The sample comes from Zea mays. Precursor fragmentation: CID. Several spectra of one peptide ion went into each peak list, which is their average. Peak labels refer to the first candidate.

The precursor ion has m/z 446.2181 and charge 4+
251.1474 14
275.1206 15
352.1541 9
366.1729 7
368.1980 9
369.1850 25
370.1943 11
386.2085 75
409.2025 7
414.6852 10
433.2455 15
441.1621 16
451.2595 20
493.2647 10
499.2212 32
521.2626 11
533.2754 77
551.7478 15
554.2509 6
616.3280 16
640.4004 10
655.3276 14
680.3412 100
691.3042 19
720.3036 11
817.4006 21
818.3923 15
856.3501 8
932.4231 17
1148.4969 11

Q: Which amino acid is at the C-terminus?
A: R (arginine).

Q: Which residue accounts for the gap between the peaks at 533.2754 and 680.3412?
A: Spacing 147.0658 -> phenylalanine (F), residue mass 147.0684.

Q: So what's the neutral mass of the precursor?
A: Subtract 1.00728 from the m/z and multiply the result by 4: 1780.843 Da.

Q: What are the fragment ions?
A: y3 386.2085 | y4 533.2754 | y5 680.3412 | y6 817.4006 | y6^2 409.2025 | y7 932.4231 | y9 1148.4969 | b9^2 551.7478 | y3-H2O 368.1980 | y3-NH3 369.1850 | y11-NH3^2 691.3042 | b5-H2O 616.3280 | int HL 251.1474 | int HH 275.1206 | y3-NH3 iso1 370.1943 | y6 iso1 818.3923

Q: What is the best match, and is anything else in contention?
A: FVHHLSEN(deam)HFFPNR, very high

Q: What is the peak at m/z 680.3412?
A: The peak at m/z 680.3412 is y5: the last 5 residues (FFPNR), charge 1+.

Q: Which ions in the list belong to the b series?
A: b9.

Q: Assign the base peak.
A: The ion y5 gives the peak at m/z 680.3412; it corresponds to the last 5 residues (FFPNR), charge 1+.

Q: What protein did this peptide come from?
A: Bifunctional aspartokinase/homoserine dehydrogenase 1, chloroplastic (AKHSDH1, P49079), residues 634 to 647.